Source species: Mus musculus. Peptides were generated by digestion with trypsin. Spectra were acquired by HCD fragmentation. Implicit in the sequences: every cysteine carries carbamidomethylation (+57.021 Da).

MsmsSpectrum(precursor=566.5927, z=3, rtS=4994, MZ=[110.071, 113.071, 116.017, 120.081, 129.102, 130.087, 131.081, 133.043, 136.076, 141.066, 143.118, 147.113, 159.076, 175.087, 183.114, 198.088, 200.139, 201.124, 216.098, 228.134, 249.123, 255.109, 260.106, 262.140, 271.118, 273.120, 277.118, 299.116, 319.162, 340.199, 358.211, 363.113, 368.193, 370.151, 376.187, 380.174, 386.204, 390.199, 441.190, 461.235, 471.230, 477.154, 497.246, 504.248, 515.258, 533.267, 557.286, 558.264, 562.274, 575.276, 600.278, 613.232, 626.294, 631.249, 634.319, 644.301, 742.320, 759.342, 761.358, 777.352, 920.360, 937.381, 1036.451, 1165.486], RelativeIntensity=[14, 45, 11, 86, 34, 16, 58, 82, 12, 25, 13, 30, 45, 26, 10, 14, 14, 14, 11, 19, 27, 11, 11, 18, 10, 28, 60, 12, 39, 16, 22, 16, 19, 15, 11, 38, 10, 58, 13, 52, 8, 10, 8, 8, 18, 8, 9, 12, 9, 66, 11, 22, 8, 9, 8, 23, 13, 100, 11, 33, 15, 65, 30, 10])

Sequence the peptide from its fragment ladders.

Converting the precursor at m/z 566.5927 (3+) to neutral mass gives 1696.756 Da.

y series read C-terminus first; origin at water plus a proton (19.018):
y1 147.113: +128.095 = K
y2 262.140: +115.027 = D
y3 319.162: +57.022 = G
y4 390.199: +71.037 = A
y5 461.235: +71.036 = A
y6 575.276: +114.041 = N
y? 777.352: +202.076 = a gap consistent with A + M, or D + S, or T + T
y? 937.381: +160.029 = C(+57.02)
y? 1036.451: +99.070 = V
y? 1165.486: +129.035 = E
MH+ minus the last y ion: 532.28 = an unresolved gap

b ladder, starting at 1.007 for a proton, read from the N-terminus:
b2 159.076: +158.069 = a gap consistent with A + S, or G + T
b3 216.098: +57.022 = G
b4 273.120: +57.022 = G
b5 386.204: +113.084 = L/I
b6 533.267: +147.063 = F

Partial sequence: <158.069>GGLFEVC<202.076>NAAGDK. L is written for L/I.

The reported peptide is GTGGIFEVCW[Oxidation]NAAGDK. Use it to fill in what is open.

GT accounts for the 158.069 gap (calc. 158.069).
W[Oxidation] accounts for the 202.076 gap (calc. 202.074).
Its calculated mass is 1696.752 Da, and the precursor gives 1696.756.

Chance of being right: 90%
Identified fragments:
120.081 F immonium
129.102 y1-H2O
130.087 y1-NH3
131.081 a2
133.043 C(cam) immonium
141.066 b2-H2O
147.113 y1
159.076 b2
198.088 b3-H2O
216.098 b3
228.134 int GGI
249.123 int FE-CO
255.109 b4-H2O
260.106 int VC
262.140 y2
273.120 b4
277.118 int FE
319.162 y3
363.113 int CW[Oxidation]
368.193 b5-H2O
376.187 int FEV
380.174 y7-H2O 2+
386.204 b5
390.199 y4
461.235 y5
477.154 int CW[Oxidation]N
515.258 b6-H2O
533.267 b6
575.276 y6
644.301 b7-H2O
759.342 y7-H2O
777.352 y7
920.360 y8-NH3
937.381 y8
1036.451 y9
1165.486 y10